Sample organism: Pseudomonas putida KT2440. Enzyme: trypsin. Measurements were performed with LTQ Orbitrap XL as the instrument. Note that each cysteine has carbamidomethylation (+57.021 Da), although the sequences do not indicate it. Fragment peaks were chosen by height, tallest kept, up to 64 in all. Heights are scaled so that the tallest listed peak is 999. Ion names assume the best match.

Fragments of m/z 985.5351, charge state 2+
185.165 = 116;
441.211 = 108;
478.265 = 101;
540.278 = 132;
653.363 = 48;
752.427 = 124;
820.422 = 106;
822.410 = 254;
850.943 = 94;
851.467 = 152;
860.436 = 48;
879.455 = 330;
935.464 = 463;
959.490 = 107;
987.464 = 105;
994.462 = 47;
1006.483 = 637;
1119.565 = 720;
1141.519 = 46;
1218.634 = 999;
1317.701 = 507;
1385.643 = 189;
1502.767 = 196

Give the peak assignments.
y4 at 478.265; y7 at 820.422; y9 at 1006.483; y10 at 1119.565; y11 at 1218.634; y12 at 1317.701; y16²⁺ at 850.943; y17²⁺ at 879.455; b7 at 653.363; b8 at 752.427; a2 at 185.165

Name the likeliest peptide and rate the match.
LVGPTGQVVLADINDSMLK
Confidence in the match: secure, 99%
Looks chimeric with: HLNSGDVVIFSAGTGNPFFTTDSAACLR [z=3] - b8 at 822.410; y9 at 994.462; y10 at 1141.519; y12 at 1385.643